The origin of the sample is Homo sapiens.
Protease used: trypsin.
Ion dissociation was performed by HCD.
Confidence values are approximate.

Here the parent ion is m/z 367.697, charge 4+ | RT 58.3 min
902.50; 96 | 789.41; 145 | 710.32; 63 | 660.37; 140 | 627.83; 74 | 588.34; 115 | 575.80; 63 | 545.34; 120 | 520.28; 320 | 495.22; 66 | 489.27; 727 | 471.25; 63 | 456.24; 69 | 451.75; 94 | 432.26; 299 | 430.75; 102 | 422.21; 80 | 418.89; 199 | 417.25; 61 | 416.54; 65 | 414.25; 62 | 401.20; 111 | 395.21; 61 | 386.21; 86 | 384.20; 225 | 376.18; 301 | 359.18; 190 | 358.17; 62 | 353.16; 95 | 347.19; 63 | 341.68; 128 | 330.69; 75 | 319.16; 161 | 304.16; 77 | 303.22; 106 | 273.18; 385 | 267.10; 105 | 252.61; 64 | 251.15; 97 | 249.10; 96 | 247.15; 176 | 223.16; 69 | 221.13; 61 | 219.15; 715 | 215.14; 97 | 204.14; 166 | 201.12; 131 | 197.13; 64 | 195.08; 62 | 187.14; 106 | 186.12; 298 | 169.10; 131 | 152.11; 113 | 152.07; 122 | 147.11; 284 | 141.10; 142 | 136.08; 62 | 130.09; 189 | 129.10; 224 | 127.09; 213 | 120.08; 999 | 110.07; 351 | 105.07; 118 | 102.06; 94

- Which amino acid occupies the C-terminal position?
  Lysine [K].

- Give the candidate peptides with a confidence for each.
  NVSQHLEDLERK
Reliability: 99%

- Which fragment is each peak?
  102.06 → immonium E
110.07 → immonium H
129.10 → y1-H2O
130.09 → y1-NH3
147.11 → y1
152.11 → y2 2+
186.12 → a2
273.18 → y4 2+
303.22 → y2
330.69 → y5 2+
347.19 → y8 3+
353.16 → int. SQH
386.21 → y6-H2O 2+
395.21 → y6 2+
414.25 → y3-H2O
418.89 → y10 3+
432.26 → y3
451.75 → y7 2+
495.22 → int. HLED
520.28 → y8 2+
545.34 → y4
575.80 → y9-NH3 2+
627.83 → y10 2+
660.37 → y5
789.41 → y6
902.50 → y7

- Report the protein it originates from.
  Utrophin (UTRN, P46939), residues 782 to 793.

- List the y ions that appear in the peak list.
  y1, y2, y3, y4, y5, y6, y7, y8 and y10.

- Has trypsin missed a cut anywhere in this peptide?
  Uncut after R11; total 1.